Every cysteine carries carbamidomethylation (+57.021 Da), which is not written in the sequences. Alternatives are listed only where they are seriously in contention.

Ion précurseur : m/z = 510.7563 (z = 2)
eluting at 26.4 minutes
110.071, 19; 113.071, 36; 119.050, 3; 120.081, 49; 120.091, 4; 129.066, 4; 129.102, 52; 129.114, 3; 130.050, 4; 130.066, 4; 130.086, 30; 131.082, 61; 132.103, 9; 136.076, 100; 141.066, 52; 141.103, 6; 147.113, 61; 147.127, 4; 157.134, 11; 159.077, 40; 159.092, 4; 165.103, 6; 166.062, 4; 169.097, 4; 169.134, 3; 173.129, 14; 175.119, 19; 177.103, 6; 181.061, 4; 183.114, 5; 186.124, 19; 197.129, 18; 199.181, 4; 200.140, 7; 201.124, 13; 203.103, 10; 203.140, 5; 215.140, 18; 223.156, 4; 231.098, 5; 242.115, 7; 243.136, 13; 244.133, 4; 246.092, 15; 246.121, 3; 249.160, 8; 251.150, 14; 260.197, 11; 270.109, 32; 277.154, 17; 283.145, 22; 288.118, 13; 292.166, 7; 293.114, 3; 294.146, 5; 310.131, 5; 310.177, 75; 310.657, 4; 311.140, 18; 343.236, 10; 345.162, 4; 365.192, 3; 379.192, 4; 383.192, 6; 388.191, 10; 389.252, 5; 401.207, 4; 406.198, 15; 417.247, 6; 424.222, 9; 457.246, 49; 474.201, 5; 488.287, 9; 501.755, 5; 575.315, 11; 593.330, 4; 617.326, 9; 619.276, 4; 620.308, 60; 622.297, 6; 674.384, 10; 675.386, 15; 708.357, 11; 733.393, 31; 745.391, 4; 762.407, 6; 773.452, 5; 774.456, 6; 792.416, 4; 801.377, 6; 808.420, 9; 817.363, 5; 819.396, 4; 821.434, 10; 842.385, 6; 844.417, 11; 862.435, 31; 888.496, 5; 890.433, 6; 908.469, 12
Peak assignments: 147.113 y1 | 310.177 y2 | 457.246 y3 | 620.308 y4 | 310.657 y4^2+ | 733.393 y5 | 862.435 y6 | 159.077 b2 | 288.118 b3 | 401.207 b4 | 129.102 y1-H2O | 130.086 y1-NH3 | 292.166 y2-H2O | 844.417 y6-H2O | 141.066 b2-H2O | 270.109 b3-H2O | 383.192 b4-H2O | 131.082 a2 | 501.755 precursor-H2O^2+ | 203.103 int. TE-CO | 215.140 int. EI-CO | 231.098 int. TE | 243.136 int. EI | 249.160 int. IY-CO | 277.154 int. IY | 283.145 int. YF-CO | 311.140 int. YF | 406.198 int. EIY | 424.222 int. IYF | 474.201 int. YFY | 120.081 immonium F | 136.076 immonium Y
Peptide: GTEIYFYK, 99%
Chemical formula: C50H69N9O14 | Theoretical neutral mass: 1019.4964 Da
Apparently also in the isolation window: MNVVADITR [z=2] - 175.119 y1 | 246.092 b2 | 345.162 b3 | 389.252 y3 | 575.315 y5 | 674.384 y6 | 773.452 y7

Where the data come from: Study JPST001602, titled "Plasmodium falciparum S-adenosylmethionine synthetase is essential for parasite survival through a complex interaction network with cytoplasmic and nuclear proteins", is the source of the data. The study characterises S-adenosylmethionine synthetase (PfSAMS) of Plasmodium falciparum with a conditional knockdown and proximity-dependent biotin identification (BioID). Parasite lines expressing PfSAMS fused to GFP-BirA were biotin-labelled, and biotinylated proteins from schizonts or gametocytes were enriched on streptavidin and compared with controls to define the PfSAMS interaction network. The sample: organism: Plasmodium falciparum; strain: NF54; extract: streptavidin pull-down of biotinylated proteins; method: nanoLC-MS/MS Orbitrap Exploris 480 DDA positive mode. The proteins underwent trypsin digestion. The fragmentation method was HCD.